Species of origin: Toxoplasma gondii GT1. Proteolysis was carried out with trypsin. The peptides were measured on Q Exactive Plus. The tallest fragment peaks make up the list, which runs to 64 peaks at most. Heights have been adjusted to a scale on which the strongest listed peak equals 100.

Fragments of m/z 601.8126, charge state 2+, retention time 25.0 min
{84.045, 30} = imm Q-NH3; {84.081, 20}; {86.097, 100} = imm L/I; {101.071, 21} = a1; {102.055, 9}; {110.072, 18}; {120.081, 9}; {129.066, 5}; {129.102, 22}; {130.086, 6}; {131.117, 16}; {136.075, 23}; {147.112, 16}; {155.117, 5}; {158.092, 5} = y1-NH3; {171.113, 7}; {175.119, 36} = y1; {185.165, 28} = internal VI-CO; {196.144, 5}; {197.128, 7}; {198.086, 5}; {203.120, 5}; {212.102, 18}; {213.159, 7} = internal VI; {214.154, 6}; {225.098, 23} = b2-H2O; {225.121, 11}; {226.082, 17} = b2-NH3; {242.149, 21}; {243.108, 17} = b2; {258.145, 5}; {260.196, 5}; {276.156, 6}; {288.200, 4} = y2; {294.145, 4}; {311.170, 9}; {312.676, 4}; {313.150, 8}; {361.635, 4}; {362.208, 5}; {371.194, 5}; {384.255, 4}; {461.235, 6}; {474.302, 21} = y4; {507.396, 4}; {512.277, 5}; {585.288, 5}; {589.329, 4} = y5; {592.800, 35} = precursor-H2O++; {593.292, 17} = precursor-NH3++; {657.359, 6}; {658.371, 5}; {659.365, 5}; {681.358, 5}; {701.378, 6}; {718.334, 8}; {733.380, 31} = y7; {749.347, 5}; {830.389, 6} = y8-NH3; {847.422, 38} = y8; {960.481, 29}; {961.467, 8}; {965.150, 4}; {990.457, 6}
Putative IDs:
* QNINGSDSVIR - near certain
Molecular formula: C48H83N17O19 | Monoisotopic mass: 1201.6051 Da | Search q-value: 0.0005 | Protein match: Phosphatidylserine decarboxylase 2 proenzyme (PSD1pv, F6N7K6) | Protein's organism: Toxoplasma gondii | Neutral mass: 1201.611 Da